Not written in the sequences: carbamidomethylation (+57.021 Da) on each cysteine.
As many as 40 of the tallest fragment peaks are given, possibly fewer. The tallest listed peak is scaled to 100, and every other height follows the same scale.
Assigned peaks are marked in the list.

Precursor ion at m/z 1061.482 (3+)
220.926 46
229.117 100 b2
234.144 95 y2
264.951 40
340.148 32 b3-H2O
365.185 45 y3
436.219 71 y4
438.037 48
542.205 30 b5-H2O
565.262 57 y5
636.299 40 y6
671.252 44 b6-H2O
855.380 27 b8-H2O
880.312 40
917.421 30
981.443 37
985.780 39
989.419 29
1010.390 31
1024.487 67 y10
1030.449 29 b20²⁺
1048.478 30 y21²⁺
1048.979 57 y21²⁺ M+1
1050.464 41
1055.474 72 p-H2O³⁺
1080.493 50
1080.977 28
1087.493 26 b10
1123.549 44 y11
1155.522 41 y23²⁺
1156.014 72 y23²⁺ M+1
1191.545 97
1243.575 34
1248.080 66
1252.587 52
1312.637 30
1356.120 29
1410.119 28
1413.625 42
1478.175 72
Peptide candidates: {"EVEDSELADVAAVSAGNNHEVGSMIAEAMSK + a sodium ion in place of a proton (+21.982 Da) (site open)": 0.40}
Observed mass: 3181.424 Da

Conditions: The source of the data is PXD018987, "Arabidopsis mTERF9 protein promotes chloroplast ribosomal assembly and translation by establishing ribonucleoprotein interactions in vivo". The sample was sourced from Arabidopsis thaliana. Digestion: trypsin. The mass spectrometer used for acquisition was Q Exactive.